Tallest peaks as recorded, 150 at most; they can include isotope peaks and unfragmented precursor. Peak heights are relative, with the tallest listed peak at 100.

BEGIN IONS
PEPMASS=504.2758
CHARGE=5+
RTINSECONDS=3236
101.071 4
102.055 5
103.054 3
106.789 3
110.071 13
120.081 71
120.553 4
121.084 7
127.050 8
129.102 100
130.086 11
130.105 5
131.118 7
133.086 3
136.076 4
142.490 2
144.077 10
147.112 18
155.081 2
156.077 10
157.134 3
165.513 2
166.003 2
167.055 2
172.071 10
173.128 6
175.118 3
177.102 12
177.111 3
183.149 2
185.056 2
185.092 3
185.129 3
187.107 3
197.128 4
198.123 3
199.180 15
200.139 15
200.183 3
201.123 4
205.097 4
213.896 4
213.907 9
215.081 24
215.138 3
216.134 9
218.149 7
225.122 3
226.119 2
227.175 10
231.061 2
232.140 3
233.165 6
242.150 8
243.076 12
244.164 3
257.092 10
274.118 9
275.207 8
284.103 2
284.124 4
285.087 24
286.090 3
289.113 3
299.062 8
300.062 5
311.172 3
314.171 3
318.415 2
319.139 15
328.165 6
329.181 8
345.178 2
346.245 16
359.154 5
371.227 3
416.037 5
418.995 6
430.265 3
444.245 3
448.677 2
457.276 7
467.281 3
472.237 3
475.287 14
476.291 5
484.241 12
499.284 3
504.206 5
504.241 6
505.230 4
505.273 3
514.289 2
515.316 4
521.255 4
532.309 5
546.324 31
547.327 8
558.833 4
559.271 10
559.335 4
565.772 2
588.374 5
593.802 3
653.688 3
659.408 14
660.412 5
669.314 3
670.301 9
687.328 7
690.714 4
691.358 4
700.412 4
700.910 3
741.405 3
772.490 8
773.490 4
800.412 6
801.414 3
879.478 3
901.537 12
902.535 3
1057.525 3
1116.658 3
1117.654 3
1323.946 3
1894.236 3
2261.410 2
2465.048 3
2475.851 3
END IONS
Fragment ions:
101.071 → imm Q
102.055 → imm E
120.081 → imm F
121.084 → imm F isotope
129.102 → y1-H2O
130.086 → y1-NH3
130.105 → y1-H2O isotope
144.077 → a2
147.112 → y1
172.071 → b2
275.207 → y2
311.172 → int IQS-H2O
314.171 → int LAE
319.139 → b3
329.181 → int IQS
345.178 → int SKE
346.245 → y3
359.154 → int KDD
371.227 → int KEI
444.245 → int SLKD
457.276 → y4-H2O
467.281 → y13(3+)
472.237 → int LKDD
475.287 → y4
476.291 → y4 isotope
499.284 → int PSVSK
515.316 → y9(2+)
546.324 → y5
547.327 → y5 isotope
558.833 → y10(2+)
559.335 → y10(2+) isotope
659.408 → y6
660.412 → y6 isotope
700.412 → y13(2+)
700.910 → y13(2+) isotope
772.490 → y7
773.490 → y7 isotope
800.412 → b15-NH3(2+)
879.478 → y16(2+)
901.537 → y8
902.535 → y8 isotope
1116.658 → y10
1117.654 → y10 isotope
Assignment: NGFIQSLKDDPSVSKEILAEAKK 99%
Mods: none
Chemical formula: C111H185N29O37
Backbone bonds with an ion: 14 of 22
Protein match: Immunoglobulin G-binding protein A (spa, P38507)
Protein positions: 297-319

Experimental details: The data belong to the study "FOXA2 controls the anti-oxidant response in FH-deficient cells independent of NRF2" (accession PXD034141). This one is from Mus musculus. For digestion, trypsin was used. MS instrument: Q Exactive HF | fragmentation: HCD.